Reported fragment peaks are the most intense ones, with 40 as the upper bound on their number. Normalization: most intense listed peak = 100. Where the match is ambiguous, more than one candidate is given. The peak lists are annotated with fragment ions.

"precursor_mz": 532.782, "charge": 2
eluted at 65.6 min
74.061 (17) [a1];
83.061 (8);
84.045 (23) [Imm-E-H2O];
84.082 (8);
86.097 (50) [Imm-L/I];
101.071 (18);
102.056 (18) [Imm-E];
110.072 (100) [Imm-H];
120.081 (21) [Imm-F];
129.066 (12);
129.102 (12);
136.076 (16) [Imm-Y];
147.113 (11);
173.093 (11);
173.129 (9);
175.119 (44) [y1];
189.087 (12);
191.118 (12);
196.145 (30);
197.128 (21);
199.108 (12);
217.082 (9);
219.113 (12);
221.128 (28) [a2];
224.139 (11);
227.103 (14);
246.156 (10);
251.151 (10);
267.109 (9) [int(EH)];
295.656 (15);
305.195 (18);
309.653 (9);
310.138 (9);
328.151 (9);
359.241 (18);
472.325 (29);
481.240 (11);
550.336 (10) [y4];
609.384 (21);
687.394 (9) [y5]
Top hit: TFEHYLVR - 90%
Monoisotopic mass: 1063.5451 Da
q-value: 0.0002
From protein: FERM domain-containing protein (tln-1, G5EGK1)
Residues: 68-75
Species: Caenorhabditis elegans
Observed mass: 1063.549 Da

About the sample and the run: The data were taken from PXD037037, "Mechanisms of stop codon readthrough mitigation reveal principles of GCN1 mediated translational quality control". Species in the dataset: Caenorhabditis elegans and Homo sapiens. The protein sample was treated with trypsin for digestion. Measured on Q Exactive HF (HCD).